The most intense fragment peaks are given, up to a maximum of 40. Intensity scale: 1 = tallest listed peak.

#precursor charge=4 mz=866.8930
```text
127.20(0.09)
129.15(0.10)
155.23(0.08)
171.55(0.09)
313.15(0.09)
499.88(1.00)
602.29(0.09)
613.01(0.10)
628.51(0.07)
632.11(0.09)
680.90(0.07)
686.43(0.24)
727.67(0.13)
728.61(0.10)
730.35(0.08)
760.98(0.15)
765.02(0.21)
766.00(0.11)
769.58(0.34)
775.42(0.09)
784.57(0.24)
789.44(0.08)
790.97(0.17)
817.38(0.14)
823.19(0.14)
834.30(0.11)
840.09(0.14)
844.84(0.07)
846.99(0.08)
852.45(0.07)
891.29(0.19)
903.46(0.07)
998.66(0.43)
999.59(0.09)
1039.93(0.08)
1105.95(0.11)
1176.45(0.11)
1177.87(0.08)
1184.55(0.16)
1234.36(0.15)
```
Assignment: AGTAGEMQKGDAMKAGEM[Oxidation]GGGSGNTGVPGASPAAEGNK
Confidence: 0.40
Not ruled out: AGTAGEM[Oxidation]QKGDAMKAGEMGGGSGNTGVPGASPAAEGNK (0.25); AGTAGEMQKGDAM[Oxidation]KAGEMGGGSGNTGVPGASPAAEGNK (0.25)
Same sequence; the site is what is uncertain.
Source protein: Lipoprotein (KEC54_19145, A0AAX3WDE1); Position in protein: 43-80; Taxon: Methylorubrum extorquens
Fragment matches for the leading candidate:
- 129.15: b2
- 499.88: y11²⁺
- 628.51: y14²⁺
- 686.43: y7
- 817.38: b17²⁺ or b27-H2O³⁺
- 823.19: b27³⁺
- 891.29: b18²⁺
- 903.46: a10
- 998.66: y11
- 999.59: y11 iso1
- 1105.95: b24²⁺
- 1184.55: b26²⁺
- 1234.36: b27²⁺

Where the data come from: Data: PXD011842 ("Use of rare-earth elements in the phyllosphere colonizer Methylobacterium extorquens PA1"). Source organism: Methylorubrum extorquens PA1. Sample conditions: strain: PA1; material: bacterial cells; setting: in planta (Arabidopsis thaliana phyllosphere). Cleavage enzyme: trypsin. Measured on Orbitrap Fusion (HCD). Fragment tolerance: 0.5 m/z.